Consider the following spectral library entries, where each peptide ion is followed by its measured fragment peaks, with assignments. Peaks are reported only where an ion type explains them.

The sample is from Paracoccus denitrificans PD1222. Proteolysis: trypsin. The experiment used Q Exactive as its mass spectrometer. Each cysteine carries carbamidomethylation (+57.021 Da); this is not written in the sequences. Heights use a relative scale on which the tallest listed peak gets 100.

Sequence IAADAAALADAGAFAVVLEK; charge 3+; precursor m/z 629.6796
```text
(130.066 48) y2-NH3^2
(147.113 28) y1
(157.134 69) a2
(185.129 82) b2
(214.119 15) AAA internal
(256.166 21) b3
(258.107 42) AAD internal
(258.145 41) y2-H2O
(276.156 17) y2
(329.146 49) AADA internal
(347.172 22) AGAF internal
(371.192 25) b4
(389.239 49) y3
(488.309 29) y4
(513.263 29) b6
(584.303 100) b7
(587.376 20) y5
(658.412 58) y6
(697.391 18) b8
(805.476 55) y7
(933.540 58) y9
```
ID confidence: 99%

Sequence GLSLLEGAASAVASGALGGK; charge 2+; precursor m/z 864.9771
```text
(129.103 11) y1-H2O
(143.119 18) a2
(171.113 43) b2
(201.123 32) LS internal
(227.175 10) LL internal
(240.134 48) b3-H2O
(242.151 12) AVA internal
(258.145 62) b3
(261.156 43) y3
(353.219 64) b4-H2O
(371.229 41) b4
(374.240 38) y4
(466.303 11) b5-H2O
(502.297 36) y6
(589.330 46) y7
(660.369 65) y8
(759.432 41) y9
(830.479 40) y10
(917.505 77) y11
(988.542 73) y12
(1059.586 19) y13
(1116.605 92) y14
(1245.644 100) y15
(1358.720 20) y16
```
ID confidence: 99%

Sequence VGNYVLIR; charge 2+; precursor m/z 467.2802
```text
(72.082 92) imm(V)
(86.097 100) imm(L/I)
(87.056 12) imm(N)
(112.087 5) imm(R-NH3)
(129.102 16) a2
(136.076 7) imm(Y)
(157.097 14) b2
(158.093 2) y1-NH3
(172.072 3) GN internal
(175.119 16) y1
(185.165 6) VL-CO internal
(213.160 3) VL internal
(271.139 6) b3
(288.203 3) y2
(401.287 14) y3
(434.201 2) b4
(500.358 14) y4
(663.422 11) y5
(777.463 8) y6
(817.451 3) y7-NH3
(834.480 17) y7
```
ID confidence: 99%

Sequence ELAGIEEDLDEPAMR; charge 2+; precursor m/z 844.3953
```text
(143.118 7) GI-CO internal
(171.113 7) GI internal
(175.119 25) y1
(201.124 8) DL-CO internal
(215.139 55) a2
(225.124 5) b2-H2O
(229.118 17) DL internal
(242.150 8) LAG internal
(243.135 33) b2
(259.091 7) EE internal
(296.161 22) b3-H2O
(300.155 7) GIE internal
(353.183 26) b4-H2O
(371.194 32) b4
(473.188 5) EDLD internal
(474.251 48) y4
(603.291 38) y5
(718.316 21) y6
(831.405 23) y7
(946.427 31) y8
(1075.467 45) y9
(1186.501 9) y10-H2O
(1204.516 100) y10
(1317.587 7) y11
(1374.615 32) y12
(1445.647 13) y13
```
ID confidence: 99%

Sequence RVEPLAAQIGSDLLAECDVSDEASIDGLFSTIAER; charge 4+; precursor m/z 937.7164
```text
(276.066 5) CD internal
(282.181 4) PLA internal
(304.162 14) y2
(332.109 6) SDE internal
(333.702 5) b6^2
(369.221 16) b7^2
(373.171 20) IGSD internal
(375.133 5) CDV internal
(375.199 44) y3
(385.217 27) b3
(387.099 5) ECD-H2O internal
(403.145 5) SDEA internal
(405.106 6) ECD internal
(433.249 4) b8^2
(460.246 5) y8-NH3^2
(476.148 5) AECD internal
(488.285 25) y4
(489.791 24) b9^2
(518.302 9) b10^2
(589.336 30) y5
(595.356 18) b5
(610.326 9) b12-H2O^2
(619.332 27) b12^2
(666.394 38) b6
(675.873 22) b13^2
(676.365 99) y6
(732.420 8) b14^2
(737.433 28) b7
(767.937 8) b15^2
(823.431 100) y7
(865.492 83) b8
(978.565 28) b9
(993.537 63) y9
(1035.588 7) b10
(1108.566 99) y10
(1221.638 25) y11
(1237.651 35) b12
(1308.667 31) y12
(1350.720 30) b13
(1379.714 17) y13
(1463.811 17) b14
(1508.779 6) y14
(1623.769 6) y15
(1663.918 7) b16
(1710.826 17) y16
```
ID confidence: 99%

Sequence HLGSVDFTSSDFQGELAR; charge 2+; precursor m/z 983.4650
```text
(175.120 10) y1
(186.088 3) QG internal
(223.156 65) a2
(246.156 3) y2
(251.151 100) b2
(290.162 13) b3-H2O
(308.172 5) b3
(359.237 5) y3
(377.195 5) b4-H2O
(395.205 3) b4
(466.275 3) a5
(476.260 12) b5-H2O
(494.272 11) b5
(545.307 4) y5
(609.300 22) b6
(756.367 5) b7
(820.433 22) y7
(974.464 15) parent-H2O^2
(1022.498 4) y9
(1109.525 19) y10
(1146.508 4) b11
(1210.568 14) y11
(1357.649 30) y12
(1472.662 27) y13
(1571.734 9) y14
(1658.764 11) y15
(1697.778 5) y16-H2O
(1715.794 70) y16
(1828.885 13) y17
```
ID confidence: 99%